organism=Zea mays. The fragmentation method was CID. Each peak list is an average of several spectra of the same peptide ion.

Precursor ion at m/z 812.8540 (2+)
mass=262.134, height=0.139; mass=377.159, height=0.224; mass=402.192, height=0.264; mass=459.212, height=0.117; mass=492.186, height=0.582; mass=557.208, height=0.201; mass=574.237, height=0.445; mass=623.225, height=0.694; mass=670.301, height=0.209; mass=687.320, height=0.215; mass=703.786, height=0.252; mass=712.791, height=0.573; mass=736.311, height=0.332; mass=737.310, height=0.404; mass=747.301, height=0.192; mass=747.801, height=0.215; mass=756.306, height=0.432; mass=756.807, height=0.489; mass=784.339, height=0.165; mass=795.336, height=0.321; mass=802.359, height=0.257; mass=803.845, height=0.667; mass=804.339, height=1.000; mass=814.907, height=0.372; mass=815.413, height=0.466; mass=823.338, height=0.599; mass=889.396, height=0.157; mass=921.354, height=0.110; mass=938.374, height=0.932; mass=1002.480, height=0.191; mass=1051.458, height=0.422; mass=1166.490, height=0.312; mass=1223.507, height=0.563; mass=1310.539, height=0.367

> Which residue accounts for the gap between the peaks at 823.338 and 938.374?
Taking the difference yields 115.036, in agreement with asparagine (N) with deamidation, residue mass 115.027.

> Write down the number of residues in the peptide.
Peptide length = 15 residues.

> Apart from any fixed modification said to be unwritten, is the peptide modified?
Yes. Mods: deamidation on N8.

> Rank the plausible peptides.
LSNSGDLN[Deamidated]SLMDDDK (very high, 99%)

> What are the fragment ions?
804.339: parent-NH3++; 938.374: y8; 623.225: y5; 803.845: parent-H2O++; 823.338: y7; 492.186: y4; 712.791: y13++; 1223.507: y11; 756.807: y14++ 13C; 574.237: b6; 756.306: y14++; 1051.458: y9; 1310.539: y12; 736.311: y6; 1166.490: y10; 402.192: b4; 802.359: b8; 703.786: y13-H2O++; 377.159: y3; 747.801: y14-NH3++; 687.320: b7; 670.301: b7-NH3; 557.208: b6-NH3; 747.301: y14-H2O++; 1002.480: b10; 784.339: b8-H2O; 889.396: b9; 262.134: y2; 459.212: b5; 921.354: y8-NH3

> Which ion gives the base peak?
Peak at m/z 804.339, assigned parent-NH3++: the whole peptide after loss of ammonia.

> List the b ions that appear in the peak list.
b4, b5, b6, b7, b8, b9 and b10.

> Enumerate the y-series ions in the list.
y2, y3, y4, y5, y6, y7, y8, y9, y10, y11, y12, y13 and y14.

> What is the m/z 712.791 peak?
m/z 712.791 corresponds to y13++, i.e. the last 13 residues (NSGDLNSLMDDDK), charge 2+.